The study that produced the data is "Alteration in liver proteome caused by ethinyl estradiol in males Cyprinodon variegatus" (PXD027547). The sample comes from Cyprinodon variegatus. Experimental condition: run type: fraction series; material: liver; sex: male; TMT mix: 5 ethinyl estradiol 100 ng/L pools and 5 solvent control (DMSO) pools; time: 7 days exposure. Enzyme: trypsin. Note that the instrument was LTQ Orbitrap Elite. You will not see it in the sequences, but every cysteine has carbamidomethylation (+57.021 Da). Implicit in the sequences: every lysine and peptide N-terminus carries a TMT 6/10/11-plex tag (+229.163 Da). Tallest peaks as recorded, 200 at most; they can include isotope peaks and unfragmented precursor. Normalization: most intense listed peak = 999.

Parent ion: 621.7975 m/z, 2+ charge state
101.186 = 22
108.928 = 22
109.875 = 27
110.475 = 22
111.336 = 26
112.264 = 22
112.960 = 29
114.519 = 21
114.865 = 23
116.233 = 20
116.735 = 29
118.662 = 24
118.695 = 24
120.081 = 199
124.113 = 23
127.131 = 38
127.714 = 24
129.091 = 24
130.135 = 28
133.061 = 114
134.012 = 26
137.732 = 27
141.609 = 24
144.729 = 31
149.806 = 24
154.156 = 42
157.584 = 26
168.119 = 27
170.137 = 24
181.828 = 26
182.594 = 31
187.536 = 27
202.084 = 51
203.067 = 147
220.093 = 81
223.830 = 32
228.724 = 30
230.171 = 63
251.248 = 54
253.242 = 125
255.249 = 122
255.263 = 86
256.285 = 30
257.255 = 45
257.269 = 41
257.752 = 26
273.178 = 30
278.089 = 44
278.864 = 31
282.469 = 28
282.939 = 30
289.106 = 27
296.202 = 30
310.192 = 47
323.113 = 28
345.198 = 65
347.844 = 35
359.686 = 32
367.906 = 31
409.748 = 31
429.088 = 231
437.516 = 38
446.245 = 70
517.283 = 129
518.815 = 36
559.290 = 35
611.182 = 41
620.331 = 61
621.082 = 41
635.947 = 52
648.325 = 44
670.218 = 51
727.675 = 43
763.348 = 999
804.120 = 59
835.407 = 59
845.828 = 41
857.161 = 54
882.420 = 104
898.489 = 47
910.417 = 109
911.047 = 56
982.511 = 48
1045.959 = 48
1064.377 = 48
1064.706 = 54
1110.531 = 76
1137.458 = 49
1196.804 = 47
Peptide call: DTAMDFLSN - 99%
Mods: only the fixed ones; Theoretical neutral mass: 1241.5801 Da; Precursor mass error: +0.3 ppm; Matched intensity: 45%; Backbone bonds with an ion: 8 of 8; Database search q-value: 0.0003; Observed mass: 1241.580 Da; Order taken from the database: none
Explained peaks: 120.081 -> immonium F | 127.131 -> tag reporter | 130.135 -> tag reporter | 133.061 -> y1 | 202.084 -> y2-H2O | 203.067 -> y2-NH3 | 220.093 -> y2 | 230.171 -> whole tag | 345.198 -> b1 | 446.245 -> b2 | 517.283 -> b3 | 620.331 -> a4 | 648.325 -> b4 | 763.348 -> b5 | 882.420 -> a6 | 910.417 -> b6 | 1110.531 -> b8